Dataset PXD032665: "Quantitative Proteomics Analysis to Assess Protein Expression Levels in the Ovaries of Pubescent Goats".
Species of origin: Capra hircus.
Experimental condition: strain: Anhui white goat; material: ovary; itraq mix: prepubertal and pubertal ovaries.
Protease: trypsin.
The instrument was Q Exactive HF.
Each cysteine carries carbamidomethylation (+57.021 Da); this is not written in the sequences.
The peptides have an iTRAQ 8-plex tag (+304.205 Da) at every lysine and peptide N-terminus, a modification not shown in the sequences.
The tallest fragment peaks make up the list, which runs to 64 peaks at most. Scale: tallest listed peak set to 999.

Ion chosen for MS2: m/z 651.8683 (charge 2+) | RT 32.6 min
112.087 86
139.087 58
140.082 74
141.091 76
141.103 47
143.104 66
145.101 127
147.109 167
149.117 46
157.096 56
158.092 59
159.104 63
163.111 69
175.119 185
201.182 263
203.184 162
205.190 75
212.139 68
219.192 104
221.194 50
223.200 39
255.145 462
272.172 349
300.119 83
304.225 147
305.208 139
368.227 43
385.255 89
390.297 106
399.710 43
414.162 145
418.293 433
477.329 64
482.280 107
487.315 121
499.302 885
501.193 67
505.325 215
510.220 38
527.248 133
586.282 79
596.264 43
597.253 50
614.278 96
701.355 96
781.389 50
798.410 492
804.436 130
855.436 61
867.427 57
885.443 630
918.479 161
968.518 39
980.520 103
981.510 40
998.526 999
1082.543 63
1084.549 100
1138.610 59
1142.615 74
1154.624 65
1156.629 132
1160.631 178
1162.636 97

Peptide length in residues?
9 residues.

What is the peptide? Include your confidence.
* LSPSDNLPR | 0.99

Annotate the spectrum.
y1: 175.119
y2: 272.172
y3: 385.255
y4: 499.302
y6: 701.355
y7: 798.410
y7²⁺: 399.710
y8: 885.443
b1: 418.293
b2: 505.325
b5: 804.436
b6: 918.479
y1-NH3: 158.092
y2-NH3: 255.145
y3-NH3: 368.227
y4-NH3: 482.280
y7-NH3: 781.389
y8-H2O: 867.427
b2-H2O: 487.315
a1: 390.297
a2: 477.329
internal PSD: 300.119
internal PSDN: 414.162
internal PSDNL: 527.248
imm(R-NH3): 112.087

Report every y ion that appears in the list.
y1, y2, y3, y4, y6, y7 and y8.

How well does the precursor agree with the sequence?
By calculation the m/z is 651.8696, which means an error of -2.0 ppm.

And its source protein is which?
2',3'-cyclic-nucleotide 3'-phosphodiesterase (CNP, A0A452DTT0), residues 317 to 325.

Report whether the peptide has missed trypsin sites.
Count: 0.